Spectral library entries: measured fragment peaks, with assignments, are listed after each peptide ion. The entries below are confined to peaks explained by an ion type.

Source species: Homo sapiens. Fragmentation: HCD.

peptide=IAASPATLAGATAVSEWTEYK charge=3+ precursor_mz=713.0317
[147.112, 24%] y1
[157.133, 36%] a2
[159.091, 42%] immonium W
[185.128, 52%] b2
[212.103, 20%] AAS-H2O internal
[230.113, 32%] AAS internal
[256.165, 18%] b3
[310.175, 39%] y2
[343.196, 20%] b4
[540.265, 37%] y4
[594.323, 28%] b7-H2O
[612.336, 11%] b7
[725.414, 9%] b8
[726.344, 32%] y5
[796.453, 17%] b9
[855.387, 28%] y6
[942.420, 100%] y7
[1007.549, 20%] b12-H2O
[1041.491, 68%] y8
[1112.524, 31%] y9
[1213.560, 16%] y10
[1214.569, 19%] y10 M+1
Probability: 99%

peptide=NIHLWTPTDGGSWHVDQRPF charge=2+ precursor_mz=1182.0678
[223.155, 5%] IH-CO internal
[251.150, 20%] IH internal
[347.181, 36%] b3-H2O
[348.168, 5%] b3-NH3
[365.192, 98%] b3
[450.279, 8%] a4
[461.250, 8%] b4-NH3
[478.276, 71%] b4
[530.280, 4%] y4-NH3
[547.296, 100%] y4
[636.358, 15%] a5
[647.333, 7%] b5-NH3
[662.328, 19%] y5
[664.355, 44%] b5
[747.391, 25%] b6-H2O
[761.387, 7%] y6
[765.404, 34%] b6
[799.869, 8%] y14++
[898.451, 7%] y7
[1068.497, 26%] y18++
[1173.571, 19%] precursor-NH3++
[1285.601, 65%] y11
[1598.734, 95%] y14
[1699.789, 48%] y15
[1816.808, 7%] b16
[1885.864, 32%] y16
[1998.931, 8%] y17
Probability: 99%